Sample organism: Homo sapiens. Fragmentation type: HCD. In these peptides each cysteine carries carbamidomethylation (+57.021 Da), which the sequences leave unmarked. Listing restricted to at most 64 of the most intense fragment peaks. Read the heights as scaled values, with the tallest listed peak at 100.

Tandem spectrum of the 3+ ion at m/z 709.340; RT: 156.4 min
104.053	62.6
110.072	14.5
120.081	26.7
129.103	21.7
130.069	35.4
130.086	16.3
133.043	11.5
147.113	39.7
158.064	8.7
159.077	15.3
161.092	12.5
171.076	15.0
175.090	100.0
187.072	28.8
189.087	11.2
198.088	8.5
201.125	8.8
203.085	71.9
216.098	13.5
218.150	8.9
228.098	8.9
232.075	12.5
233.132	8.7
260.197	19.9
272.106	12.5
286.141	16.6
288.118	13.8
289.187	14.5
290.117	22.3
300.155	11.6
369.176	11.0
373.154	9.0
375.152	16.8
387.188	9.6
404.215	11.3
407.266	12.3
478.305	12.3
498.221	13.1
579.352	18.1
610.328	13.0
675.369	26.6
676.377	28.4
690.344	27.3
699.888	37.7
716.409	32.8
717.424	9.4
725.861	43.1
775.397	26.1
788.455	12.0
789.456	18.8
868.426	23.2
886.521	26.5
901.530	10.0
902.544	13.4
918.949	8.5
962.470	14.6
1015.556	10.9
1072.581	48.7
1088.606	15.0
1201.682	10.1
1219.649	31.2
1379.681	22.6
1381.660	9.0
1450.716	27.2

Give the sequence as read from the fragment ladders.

A neutral mass of 2124.998 Da follows from the precursor at m/z 709.340 with charge 3+.

y ladder as read from the C-terminus, with water plus a proton (19.018) as the base:
y1 147.113: +128.095 = K
y2 260.197: +113.084 = L/I
y3 407.266: +147.069 = F
y4 478.305: +71.039 = A
y5 579.352: +101.047 = T
y6 716.409: +137.057 = H
y8 886.521: +170.112 = a gap, perhaps A + V, or G + L/I
y9 1015.556: +129.035 = E
y10 1072.581: +57.025 = G
y11 1219.649: +147.068 = F
y12 1379.681: +160.032 = C(+57.02)
y13 1450.716: +71.035 = A
From the last y ion up to MH+: 675.29 = a gap that this step does not resolve

b series, read from the N-terminus, beginning at a proton (1.007):
b2 203.085: +202.078 = a gap, perhaps A + M, or D + S, or T + T
b3 290.117: +87.032 = S

Across the two ladders, b 290.117 to the complement of y 1450.716: 386.18 = a gap that this step does not resolve

These singly charged ions give only part of the sequence: (202.078 Da)S(386.18 Da)ACFGE(170.112 Da)HTAFLK. Leu and Ile weigh the same, so both are written L.

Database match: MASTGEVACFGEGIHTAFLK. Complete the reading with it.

202.078: MA, 202.078 by calculation
386.18: TGEV, 386.180 by calculation
170.112: GI, 170.106 by calculation
The peptide's calculated mass is 2124.997 Da.

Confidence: 0.99
Fragment annotation:
147.113,y1
260.197,y2
407.266,y3
478.305,y4
579.352,y5
716.409,y6
886.521,y8
1015.556,y9
1072.581,y10
1219.649,y11
610.328,y11^2
1379.681,y12
690.344,y12^2
1450.716,y13
725.861,y13^2
775.397,y14^2
868.426,y16^2
918.949,y17^2
962.470,y18^2
203.085,b2
290.117,b3
129.103,y1-H2O
130.086,y1-NH3
272.106,b3-H2O
373.154,b4-H2O
175.090,a2
159.077,AS internal
161.092,ST-CO internal
171.076,ST-H2O internal
187.072,GE internal
189.087,ST internal
232.075,AC internal
286.141,GEV internal
288.118,TGE internal
300.155,EVA internal
375.152,STGE internal
387.188,TGEV internal
104.053,immonium M
110.072,immonium H
120.081,immonium F
133.043,immonium C(cam)